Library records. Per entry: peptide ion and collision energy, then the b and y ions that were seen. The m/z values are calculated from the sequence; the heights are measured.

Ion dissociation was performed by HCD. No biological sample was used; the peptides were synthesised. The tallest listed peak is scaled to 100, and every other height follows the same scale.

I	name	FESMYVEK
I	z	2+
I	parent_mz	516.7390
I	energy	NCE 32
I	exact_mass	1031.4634
|m/z|Relative intensity|ion|
|---|---|---|
|756.360|100|y6|
|277.118|44|b2|
|375.224|39|y3|
|147.113|36|y1|
|276.155|34|y2|
|538.287|26|y4|
|885.402|25|y7|
|669.328|9|y5|
|364.150|9|b3|

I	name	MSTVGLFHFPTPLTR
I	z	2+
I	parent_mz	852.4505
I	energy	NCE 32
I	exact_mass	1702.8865
|m/z|Relative intensity|ion|
|---|---|---|
|684.404|100|y6|
|831.472|90|y7|
|968.531|81|y8|
|1285.705|69|y11|
|1115.600|45|y9|
|643.356|26|y11++|
|873.429|23|b8|
|486.303|17|y4|
|219.080|17|b2|
|175.119|16|y1|
|692.890|15|y12++|

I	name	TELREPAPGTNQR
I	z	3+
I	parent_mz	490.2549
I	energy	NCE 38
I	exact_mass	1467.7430
|m/z|Relative intensity|ion|
|---|---|---|
|672.342|100|y6|
|575.290|78|y5|
|336.675|52|y6++|
|629.325|41|b5|
|797.415|34|b7|
|619.834|32|y11++|
|231.098|24|b2|
|175.119|22|y1|
|518.268|21|y4|
|500.283|12|b4|
|417.220|11|y3|
|315.166|9|b5++|
|563.292|6|y10++|
|363.693|5|b6++|
|743.379|5|y7|
|726.378|4|b6|
|840.432|4|y8|
|684.355|3|y12++|
|303.178|3|y2|
|344.182|3|b3|

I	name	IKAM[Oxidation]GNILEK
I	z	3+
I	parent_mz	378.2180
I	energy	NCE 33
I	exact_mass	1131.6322
|m/z|Relative intensity|ion|
|---|---|---|
|147.113|100|y1|
|389.239|79|y3|
|276.155|66|y2|
|631.323|45|b6|
|510.281|20|y9++|
|502.324|19|y4|
|673.388|16|y6|
|517.280|16|b5|
|242.186|13|b2|
|744.407|9|b7|
|891.460|7|y8|
|460.259|7|b4|
|820.423|5|y7|
|313.223|5|b3|
|616.366|4|y5|
|316.165|4|b6++|
|493.771|2|b9++|

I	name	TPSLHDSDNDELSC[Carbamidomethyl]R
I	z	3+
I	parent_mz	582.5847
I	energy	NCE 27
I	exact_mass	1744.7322
|m/z|Relative intensity|ion|
|---|---|---|
|422.182|100|y3|
|535.266|87|y4|
|541.723|58|b10++|
|664.308|36|y5|
|774.323|26|y13++|
|779.335|20|y6|
|606.244|20|b11++|
|822.850|19|y14++|
|1211.481|15|b11|
|674.265|13|y11++|
|1082.438|13|b10|
|335.150|12|y2|
|427.188|11|b8++|
|199.108|11|b2|
|484.209|10|b9++|
|853.369|9|b8|
|268.136|7|y4++|
|967.412|6|b9|
|893.378|6|y7|
|175.119|5|y1|
|369.674|4|b7++|
|662.786|3|b12++|
|1008.405|3|y8|
|730.807|3|y12++|
|1210.464|3|y10|
|211.594|3|y3++|
|651.310|2|b6|
|1095.437|2|y9|
|326.158|2|b6++|
|738.342|2|b7|
|268.645|2|b5++|
|332.658|1|y5++|
|390.171|1|y6++|
|286.140|1|b3|
|706.302|1|b13++|

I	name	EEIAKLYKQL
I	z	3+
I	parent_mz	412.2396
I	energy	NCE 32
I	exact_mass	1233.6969
|m/z|Relative intensity|ion|
|---|---|---|
|388.255|100|y3|
|432.271|84|y7++|
|551.319|79|y4|
|664.403|68|y5|
|396.753|65|y6++|
|132.102|54|y1|
|260.160|51|y2|
|792.498|29|y6|
|863.535|28|y7|
|488.813|24|y8++|
|259.092|23|b2|

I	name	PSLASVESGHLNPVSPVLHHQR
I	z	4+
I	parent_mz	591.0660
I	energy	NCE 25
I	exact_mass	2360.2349
|m/z|Relative intensity|ion|
|---|---|---|
|688.696|100|y19+++|
|665.017|88|y18+++|
|726.391|83|y20+++|
|755.401|73|y21+++|
|585.331|67|y10++|
|596.801|50|b12++|
|185.092|47|b2|
|642.352|40|y11++|
|577.295|39|y4|
|602.983|27|y16+++|
|636.006|25|y17+++|
|483.238|24|b10++|
|443.754|24|y7++|
|690.379|21|y5|
|559.969|20|y15+++|
|836.439|20|b17++|
|298.176|20|b3|
|369.213|20|b4|
|487.270|19|y8++|
|886.501|16|y7|
|684.356|12|b7|
|738.378|12|b15++|
|973.533|12|y8|
|345.693|12|y5++|
|303.178|11|y2|
|440.236|8|y3|
|175.119|7|y1|
|289.151|7|y4++|

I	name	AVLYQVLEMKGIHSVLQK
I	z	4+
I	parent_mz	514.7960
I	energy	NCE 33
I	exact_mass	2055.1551
|m/z|Relative intensity|ion|
|---|---|---|
|741.429|100|y13++|
|691.895|92|y12++|
|171.113|89|b2|
|881.520|54|y8|
|805.458|42|y14++|
|147.113|42|y1|
|570.832|38|y10++|
|711.415|35|y6|
|635.353|34|y11++|
|574.356|31|y5|
|388.255|27|y3|
|886.990|27|y15++|
|284.197|26|b3|
|1009.615|19|y9|
|356.211|10|y6++|
|275.171|10|y2|
|591.662|10|y15+++|
|441.264|8|y8++|
|505.311|7|y9++|
|487.324|6|y4|
|1382.782|6|y12|

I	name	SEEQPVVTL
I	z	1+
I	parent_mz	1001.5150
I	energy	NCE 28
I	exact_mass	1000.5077
|m/z|Relative intensity|ion|
|---|---|---|
|528.339|100|y5|
|769.373|52|b7|
|670.304|49|b6|
|474.183|45|b4|
|346.124|20|b3|
|217.082|19|b2|
|870.420|15|b8|
|571.236|15|b5|
|332.218|11|y3|
|656.398|5|y6|
|233.150|3|y2|
|431.286|1|y4|

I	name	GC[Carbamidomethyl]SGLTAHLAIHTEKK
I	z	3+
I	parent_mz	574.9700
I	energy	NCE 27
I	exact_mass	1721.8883
|m/z|Relative intensity|ion|
|---|---|---|
|753.425|100|y14++|
|709.909|29|y13++|
|218.059|19|b2|
|624.857|15|y11++|
|681.399|5|y12++|
|538.814|4|y9++|
|826.478|4|y7|
|275.208|4|y2|
|147.113|3|y1|
|642.357|3|y5|
|305.091|2|b3|
|939.562|2|y8|
|788.899|2|b15++|
|724.851|2|b14++|
|505.298|2|y4|
|755.441|2|y6|
|1076.621|2|y9|
|321.682|1|y5++|
|475.197|1|b5|
|609.806|1|b12++|
|470.285|1|y8++|
|1147.658|1|y10|
|968.462|1|b10|
|404.250|1|y3|
|1081.546|1|b11|
|362.113|1|b4|
|784.341|1|b8|
|1248.706|1|y11|
|660.330|1|b13++|
|413.743|1|y7++|

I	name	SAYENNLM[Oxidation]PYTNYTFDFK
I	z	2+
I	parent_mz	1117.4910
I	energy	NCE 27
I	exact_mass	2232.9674
|m/z|Relative intensity|ion|
|---|---|---|
|1295.594|100|y10|
|1442.630|22|y11|
|294.181|19|y2|
|792.352|18|b7|
|657.324|17|y5|
|1035.478|13|y8|
|409.208|13|y3|
|556.277|12|y4|
|939.388|12|b8|
|934.430|10|y7|
|679.268|9|b6|
|322.140|9|b3|
|820.388|8|y6|
|451.182|6|b4|
|147.113|5|y1|
|1555.714|5|y12|
|565.225|5|b5|
|1198.542|3|y9|
|1669.757|3|y13|
|1783.800|2|y14|
|721.818|2|y11++|
|159.076|1|b2|
|648.301|1|y10++|
|892.403|1|y14++|
|1038.456|1|y16++|
|1300.551|1|b11|
|1912.842|1|y15|
|1577.658|1|b13|
|956.925|1|y15++|
|1414.594|1|b12|
|778.361|1|y12++|

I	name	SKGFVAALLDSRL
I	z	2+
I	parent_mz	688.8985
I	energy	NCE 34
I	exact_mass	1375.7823
|m/z|Relative intensity|ion|
|---|---|---|
|858.504|100|y8|
|1161.663|92|y11|
|375.235|87|y3|
|957.573|56|y9|
|787.467|46|y7|
|216.134|42|b2|
|716.430|25|y6|
|603.346|20|y5|
|1104.641|19|y10|
|490.262|15|y4|
|420.224|14|b4|
|519.293|14|b5|
|273.156|11|b3|
|645.382|8|y12++|
|590.330|7|b6|
|661.367|5|b7|
|1002.562|5|b10|
|774.451|4|b8|
|623.351|2|b12++|
|887.535|2|b9|
|288.203|2|y2|
|545.301|1|b11++|
|132.102|1|y1|